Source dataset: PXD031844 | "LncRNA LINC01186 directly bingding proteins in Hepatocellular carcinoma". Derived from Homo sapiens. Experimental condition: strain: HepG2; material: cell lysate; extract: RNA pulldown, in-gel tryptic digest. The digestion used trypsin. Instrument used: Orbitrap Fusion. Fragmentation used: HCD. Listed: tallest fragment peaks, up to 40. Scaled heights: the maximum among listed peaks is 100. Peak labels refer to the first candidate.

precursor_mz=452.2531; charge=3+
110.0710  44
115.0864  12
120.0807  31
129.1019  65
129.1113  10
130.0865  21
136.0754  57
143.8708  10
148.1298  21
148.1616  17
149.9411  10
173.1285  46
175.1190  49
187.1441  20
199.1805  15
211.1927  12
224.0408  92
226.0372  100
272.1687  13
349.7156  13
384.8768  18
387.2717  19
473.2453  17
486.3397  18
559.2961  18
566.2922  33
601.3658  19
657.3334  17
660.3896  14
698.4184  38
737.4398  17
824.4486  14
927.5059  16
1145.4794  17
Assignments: {"y1 +R": 175.1190, "y3 +VL": 387.2717, "y4 +V": 486.3397, "y5 +D": 601.3658, "y6 +P": 698.4184, "y6²⁺": 349.7156, "b4": 473.2453, "b6 +PS": 657.3334}
Proposed sequence: SRQTPSPDVVLR (prob. 99%)
Mods: none; Chemical formula: C57H99N19O19; Calculated monoisotopic mass: 1353.7365 Da; Share of listed intensity explained: 20%; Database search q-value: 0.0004; Protein match: LIM and calponin homology domains-containing protein 1 (LIMCH1, Q9UPQ0); Residues: 212-223; Precursor neutral mass: 1353.737 Da; Residues the ladder does not order: S1-T4, P5-S6, V10-L11